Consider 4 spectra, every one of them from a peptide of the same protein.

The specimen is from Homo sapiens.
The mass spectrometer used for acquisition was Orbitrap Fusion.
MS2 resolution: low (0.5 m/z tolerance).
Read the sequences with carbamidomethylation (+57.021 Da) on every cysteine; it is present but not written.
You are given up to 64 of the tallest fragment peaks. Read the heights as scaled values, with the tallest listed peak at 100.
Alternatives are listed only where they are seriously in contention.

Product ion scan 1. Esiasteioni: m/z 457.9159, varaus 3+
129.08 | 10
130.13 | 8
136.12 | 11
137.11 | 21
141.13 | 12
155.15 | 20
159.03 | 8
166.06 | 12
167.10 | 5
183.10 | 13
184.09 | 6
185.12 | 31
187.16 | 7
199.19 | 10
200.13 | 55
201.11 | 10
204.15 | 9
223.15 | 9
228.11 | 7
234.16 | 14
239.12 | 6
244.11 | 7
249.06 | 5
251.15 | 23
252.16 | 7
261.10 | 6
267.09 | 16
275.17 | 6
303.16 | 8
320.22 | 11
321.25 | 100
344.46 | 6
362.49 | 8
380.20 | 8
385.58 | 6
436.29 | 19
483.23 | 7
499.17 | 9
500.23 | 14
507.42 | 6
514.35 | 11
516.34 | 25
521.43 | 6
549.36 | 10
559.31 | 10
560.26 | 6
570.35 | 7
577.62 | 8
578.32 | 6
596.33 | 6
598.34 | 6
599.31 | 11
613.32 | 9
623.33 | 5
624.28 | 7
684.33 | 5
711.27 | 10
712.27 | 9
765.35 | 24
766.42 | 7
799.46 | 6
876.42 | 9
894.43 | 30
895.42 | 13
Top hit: NILHESEIDK(+8)R(+10)
Estimated probability: 99%
Marked peaks:
321.25  y2
200.13  a2
185.12  y1
894.43  y7
516.34  y8²⁺
765.35  y6
436.29  y3
895.42  y7+i
549.36  y4
876.42  y7-H2O
766.42  y6+i
228.11  b2
275.17  y4²⁺

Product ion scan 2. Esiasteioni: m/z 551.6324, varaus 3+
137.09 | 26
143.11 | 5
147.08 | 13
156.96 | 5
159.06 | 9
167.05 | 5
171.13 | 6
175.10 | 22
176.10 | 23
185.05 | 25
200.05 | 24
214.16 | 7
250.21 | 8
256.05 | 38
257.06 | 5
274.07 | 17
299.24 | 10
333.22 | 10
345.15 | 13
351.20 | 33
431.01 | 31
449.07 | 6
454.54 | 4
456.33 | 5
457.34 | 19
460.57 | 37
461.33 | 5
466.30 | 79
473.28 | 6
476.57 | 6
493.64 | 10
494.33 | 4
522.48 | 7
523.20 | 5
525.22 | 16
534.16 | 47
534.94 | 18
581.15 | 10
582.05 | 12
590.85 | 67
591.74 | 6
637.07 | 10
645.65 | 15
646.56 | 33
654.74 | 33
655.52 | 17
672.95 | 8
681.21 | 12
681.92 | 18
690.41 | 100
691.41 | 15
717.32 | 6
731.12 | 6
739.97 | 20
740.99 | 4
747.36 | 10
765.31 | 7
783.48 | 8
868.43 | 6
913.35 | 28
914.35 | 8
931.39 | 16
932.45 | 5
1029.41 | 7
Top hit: SSVAQIK(+8)PSSGHDR(+10)R(+10)
Estimated probability: 99%
Marked peaks:
690.41  y12²⁺
466.30  y3 or y8²⁺
590.85  y10²⁺
534.16  y9²⁺
256.05  b3-H2O
460.57  y12³⁺
654.74  y11²⁺
351.20  y2
185.05  y1
176.10  y2²⁺
175.10  b2
739.97  y13²⁺
457.34  y8-H2O²⁺
274.07  b3
931.39  y8
147.08  a2
345.15  b4
747.36  y6
493.64  y13³⁺
333.22  y2-H2O
783.48  y14²⁺
473.28  b5
156.96  b2-H2O
167.05  y1-H2O
932.45  y8+i

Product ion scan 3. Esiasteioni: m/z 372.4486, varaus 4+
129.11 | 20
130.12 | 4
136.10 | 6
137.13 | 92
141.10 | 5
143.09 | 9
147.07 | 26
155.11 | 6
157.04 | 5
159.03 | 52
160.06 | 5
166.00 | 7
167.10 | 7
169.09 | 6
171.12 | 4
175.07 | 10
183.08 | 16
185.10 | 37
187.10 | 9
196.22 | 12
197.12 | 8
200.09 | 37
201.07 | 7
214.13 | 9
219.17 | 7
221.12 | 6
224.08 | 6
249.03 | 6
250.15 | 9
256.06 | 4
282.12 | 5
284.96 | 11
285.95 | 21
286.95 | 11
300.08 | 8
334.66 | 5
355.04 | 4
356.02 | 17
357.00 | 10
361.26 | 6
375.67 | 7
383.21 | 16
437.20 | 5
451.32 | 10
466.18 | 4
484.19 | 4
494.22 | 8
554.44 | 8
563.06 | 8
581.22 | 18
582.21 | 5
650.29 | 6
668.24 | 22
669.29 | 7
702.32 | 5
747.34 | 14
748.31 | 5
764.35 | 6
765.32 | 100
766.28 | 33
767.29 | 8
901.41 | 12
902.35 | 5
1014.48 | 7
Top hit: SSVAQIK(+8)PSSGHDR(+10)
Estimated probability: 99%
Marked peaks:
765.32  y7
185.10  y1
766.28  y7+i
147.07  a2
668.24  y6
581.22  y5
383.21  y7²⁺
747.34  y7-H2O
901.41  y8
175.07  b2
451.32  y8²⁺
494.22  y4
300.08  y2
1014.48  y9
167.10  y1-H2O
669.29  y6+i
219.17  y3²⁺
650.29  y6-H2O
334.66  y6²⁺
582.21  y5+i
902.35  y8+i
157.04  b2-H2O
437.20  y3
282.12  y2-H2O

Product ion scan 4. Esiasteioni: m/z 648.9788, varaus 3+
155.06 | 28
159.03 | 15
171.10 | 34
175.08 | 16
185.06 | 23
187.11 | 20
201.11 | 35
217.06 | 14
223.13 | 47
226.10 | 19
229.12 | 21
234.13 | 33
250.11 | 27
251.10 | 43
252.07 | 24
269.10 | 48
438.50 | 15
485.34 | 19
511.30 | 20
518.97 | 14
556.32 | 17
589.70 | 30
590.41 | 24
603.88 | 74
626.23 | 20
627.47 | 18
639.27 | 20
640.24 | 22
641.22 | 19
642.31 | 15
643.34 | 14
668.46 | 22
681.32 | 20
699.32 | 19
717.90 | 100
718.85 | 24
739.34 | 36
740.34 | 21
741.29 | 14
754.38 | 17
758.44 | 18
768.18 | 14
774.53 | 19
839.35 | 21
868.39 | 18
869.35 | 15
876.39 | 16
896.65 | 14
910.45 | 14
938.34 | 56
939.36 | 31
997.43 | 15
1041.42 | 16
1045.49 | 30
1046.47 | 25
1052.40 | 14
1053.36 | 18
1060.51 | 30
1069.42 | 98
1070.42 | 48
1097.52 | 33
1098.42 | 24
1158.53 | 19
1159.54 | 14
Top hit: VANDR(+10)DQEMHIDLENK(+8)
Estimated probability: 99%
Marked peaks:
717.90  b12²⁺
1069.42  b9
603.88  b10²⁺
938.34  b8
1070.42  b9+i
269.10  y2
251.10  y2-H2O
739.34  y6
171.10  b2
939.36  b8+i
155.06  y1
740.34  y6+i
839.35  b14²⁺
511.30  y4
626.23  y5
681.32  b6 or y11-H2O²⁺
774.53  b13²⁺
876.39  y7

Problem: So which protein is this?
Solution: Pre-mRNA-splicing factor CWC22 homolog (CWC22, Q9HCG8).

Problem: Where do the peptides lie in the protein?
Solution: SSVAQIKPSSGHDR (3-16), SSVAQIKPSSGHDRR (3-17), NILHESEIDKR (321-331), VANDRDQEMHIDLENK (800-815).

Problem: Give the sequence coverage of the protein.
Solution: That is 42 of 908 residues, so 5%.